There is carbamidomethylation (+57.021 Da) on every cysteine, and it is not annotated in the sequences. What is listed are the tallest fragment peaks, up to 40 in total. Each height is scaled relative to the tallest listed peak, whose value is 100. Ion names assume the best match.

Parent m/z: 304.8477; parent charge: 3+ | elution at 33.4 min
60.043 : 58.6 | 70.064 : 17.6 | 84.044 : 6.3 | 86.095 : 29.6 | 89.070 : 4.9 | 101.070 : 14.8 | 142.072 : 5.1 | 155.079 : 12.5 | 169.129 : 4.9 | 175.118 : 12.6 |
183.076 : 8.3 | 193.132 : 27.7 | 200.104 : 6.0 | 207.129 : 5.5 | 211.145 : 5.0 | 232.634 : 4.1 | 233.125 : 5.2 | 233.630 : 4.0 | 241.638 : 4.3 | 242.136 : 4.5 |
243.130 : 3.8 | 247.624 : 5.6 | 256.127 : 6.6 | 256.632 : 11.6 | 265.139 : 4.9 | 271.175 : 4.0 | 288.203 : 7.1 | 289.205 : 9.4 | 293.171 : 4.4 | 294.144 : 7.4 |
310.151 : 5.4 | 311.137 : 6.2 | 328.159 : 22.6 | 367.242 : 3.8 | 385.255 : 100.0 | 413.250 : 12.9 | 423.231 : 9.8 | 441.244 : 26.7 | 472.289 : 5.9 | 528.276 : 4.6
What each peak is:
* 60.043 = imm. S
* 70.064 = imm. P
* 84.044 = imm. Q-NH3
* 86.095 = imm. L/I
* 101.070 = a1
* 175.118 = y1
* 183.076 = b2-NH3
* 193.132 = y3 2+
* 200.104 = b2
* 211.145 = internal PL
* 271.175 = y2-NH3
* 288.203 = y2
* 310.151 = b3-H2O
* 311.137 = b3-NH3
* 328.159 = b3
* 367.242 = y3-H2O
* 385.255 = y3
* 413.250 = a4
* 423.231 = b4-H2O
* 441.244 = b4
* 472.289 = y4
* 528.276 = b5
Top hit: QAQLSPLR (99%)
PTMs: none | Molecular formula: C39H69N13O12 | Calculated mass: 911.5189 Da | Precursor mass error: +2.6 ppm | Matched intensity: 79% | Cleavages seen: 6 of 7 | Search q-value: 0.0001

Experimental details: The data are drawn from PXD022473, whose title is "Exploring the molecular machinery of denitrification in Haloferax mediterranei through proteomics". The sample analysed here came from Haloferax mediterranei ATCC 33500. enzyme=trypsin. Fragmented by CID.